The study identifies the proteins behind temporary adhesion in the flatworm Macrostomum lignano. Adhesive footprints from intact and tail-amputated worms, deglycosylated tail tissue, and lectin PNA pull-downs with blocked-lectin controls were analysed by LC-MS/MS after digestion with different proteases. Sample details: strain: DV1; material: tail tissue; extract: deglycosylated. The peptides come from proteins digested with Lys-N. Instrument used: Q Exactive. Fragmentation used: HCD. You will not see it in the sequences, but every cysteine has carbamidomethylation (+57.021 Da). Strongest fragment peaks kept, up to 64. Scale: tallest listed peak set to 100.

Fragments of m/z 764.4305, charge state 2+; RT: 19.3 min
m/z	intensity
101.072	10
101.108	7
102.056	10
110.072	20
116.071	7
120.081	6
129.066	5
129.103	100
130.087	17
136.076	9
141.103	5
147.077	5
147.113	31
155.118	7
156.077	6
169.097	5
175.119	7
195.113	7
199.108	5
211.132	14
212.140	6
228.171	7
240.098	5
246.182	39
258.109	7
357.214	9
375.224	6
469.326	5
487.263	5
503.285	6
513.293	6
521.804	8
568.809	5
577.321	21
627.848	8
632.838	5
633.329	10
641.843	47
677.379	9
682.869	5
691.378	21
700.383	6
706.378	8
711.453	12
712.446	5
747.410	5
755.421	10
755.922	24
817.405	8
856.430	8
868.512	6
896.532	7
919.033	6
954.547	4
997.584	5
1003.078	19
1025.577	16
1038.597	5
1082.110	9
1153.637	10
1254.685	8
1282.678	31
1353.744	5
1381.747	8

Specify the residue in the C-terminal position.
Lysine (K).

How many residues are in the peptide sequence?
13 residues long.

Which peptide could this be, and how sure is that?
#1 KLARLEGQEQEVK 99%

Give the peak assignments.
147.113 -> y1 | 246.182 -> y2 | 375.224 -> y3 | 503.285 -> y4 | 817.405 -> y7 | 700.383 -> y12^2 | 469.326 -> b4 | 711.453 -> b6 | 896.532 -> b8 | 1025.577 -> b9 | 513.293 -> b9^2 | 1153.637 -> b10 | 577.321 -> b10^2 | 1282.678 -> b11 | 641.843 -> b11^2 | 1381.747 -> b12 | 691.378 -> b12^2 | 129.103 -> y1-H2O | 130.087 -> y1-NH3 | 228.171 -> y2-H2O | 357.214 -> y3-H2O | 568.809 -> b10-NH3^2 | 632.838 -> b11-H2O^2 | 633.329 -> b11-NH3^2 | 682.869 -> b12-NH3^2 | 101.108 -> a1 | 997.584 -> a9 | 1254.685 -> a11 | 1353.744 -> a12 | 755.421 -> prec-H2O^2 | 755.922 -> prec-NH3^2 | 240.098 -> internal QE-H2O | 258.109 -> internal QE | 101.072 -> imm. Q | 102.056 -> imm. E

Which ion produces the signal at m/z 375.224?
Ion y3 is the peak at m/z 375.224: the last 3 residues (EVK), charge 1+.

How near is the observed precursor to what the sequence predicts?
The calculated m/z equals 764.4281; accordingly, the error equals +3.1 ppm.

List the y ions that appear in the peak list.
y1, y2, y3, y4, y7 and y12.

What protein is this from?
Endoplasmic reticulum transmembrane protein (BOX15_Mlig023493g1, A0A267E7D0), residues 227 to 239.